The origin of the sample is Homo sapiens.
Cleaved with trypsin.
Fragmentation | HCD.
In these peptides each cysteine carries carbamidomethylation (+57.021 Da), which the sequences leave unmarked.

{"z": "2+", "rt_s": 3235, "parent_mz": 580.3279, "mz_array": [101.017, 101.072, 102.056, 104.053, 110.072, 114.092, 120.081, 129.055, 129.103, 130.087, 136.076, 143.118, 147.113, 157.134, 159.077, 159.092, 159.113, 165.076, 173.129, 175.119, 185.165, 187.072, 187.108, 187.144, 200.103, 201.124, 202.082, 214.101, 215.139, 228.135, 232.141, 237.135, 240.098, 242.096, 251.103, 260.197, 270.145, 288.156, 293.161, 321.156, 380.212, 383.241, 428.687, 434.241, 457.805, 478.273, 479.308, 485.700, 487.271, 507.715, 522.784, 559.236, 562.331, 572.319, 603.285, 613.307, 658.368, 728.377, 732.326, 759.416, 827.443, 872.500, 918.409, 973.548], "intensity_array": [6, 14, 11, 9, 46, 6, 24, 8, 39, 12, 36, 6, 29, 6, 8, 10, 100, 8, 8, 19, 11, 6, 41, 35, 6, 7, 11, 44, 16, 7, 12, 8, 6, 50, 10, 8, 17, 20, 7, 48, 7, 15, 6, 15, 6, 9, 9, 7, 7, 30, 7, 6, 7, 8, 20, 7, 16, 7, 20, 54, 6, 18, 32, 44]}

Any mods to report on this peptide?
Modifications to report: none.

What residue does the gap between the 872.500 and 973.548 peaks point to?
The gap amounts to 101.048; the matching residue is threonine (T) at residue mass 101.048.

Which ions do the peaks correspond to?
y1 +K at 147.113; y3 +HV at 383.241; y5 +FQ at 658.368; y6 +T at 759.416; y6^2 at 380.212; y7 +L at 872.500; y8 +T at 973.548; b2 +SV at 187.108; b3 +T at 288.156; y1-H2O at 129.103; y1-NH3 at 130.087; y8-H2O^2 at 478.273; b3-H2O at 270.145; a2 at 159.113; internal VT-CO at 173.129; internal TL-CO at 187.144; internal VT at 201.124; internal TL at 215.139; internal HV at 237.135; imm. Q at 101.072; imm. H at 110.072; imm. F at 120.081

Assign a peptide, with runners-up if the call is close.
* SVTLTFQHVK - 99%

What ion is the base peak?
The peak at m/z 159.113 comes from a2, that is, the first 2 residues (SV), charge 1+, minus CO.

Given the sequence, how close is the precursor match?
The error is +1.3 ppm relative to the theoretical m/z of 580.3271.

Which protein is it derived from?
Adhesion G protein-coupled receptor E3 (ADGRE3, Q9BY15), residues 285 to 294.